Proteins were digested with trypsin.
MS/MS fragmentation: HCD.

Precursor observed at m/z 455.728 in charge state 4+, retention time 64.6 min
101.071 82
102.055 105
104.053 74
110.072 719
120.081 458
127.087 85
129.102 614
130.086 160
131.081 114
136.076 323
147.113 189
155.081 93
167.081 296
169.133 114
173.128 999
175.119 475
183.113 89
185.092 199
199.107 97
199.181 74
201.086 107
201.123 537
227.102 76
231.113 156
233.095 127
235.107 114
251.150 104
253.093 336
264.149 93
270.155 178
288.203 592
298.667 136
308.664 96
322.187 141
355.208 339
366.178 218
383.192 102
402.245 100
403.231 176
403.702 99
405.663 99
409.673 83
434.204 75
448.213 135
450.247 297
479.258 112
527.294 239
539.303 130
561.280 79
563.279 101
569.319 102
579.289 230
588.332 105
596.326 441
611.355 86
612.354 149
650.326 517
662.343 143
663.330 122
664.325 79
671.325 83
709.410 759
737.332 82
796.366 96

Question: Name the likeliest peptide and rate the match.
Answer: DHLLHGPETSSDKDLR [near certain, 99%]

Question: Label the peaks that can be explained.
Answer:
immonium H	110.072
y2	288.203
y1	175.119
b2	253.093
b3	366.178
y3	403.231
b4	479.258
immonium E	102.055
y10^3+	383.192
b5^2+	308.664
y12^2+	671.325

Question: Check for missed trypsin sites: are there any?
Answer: Cleavage was missed after K13, for a total of 1.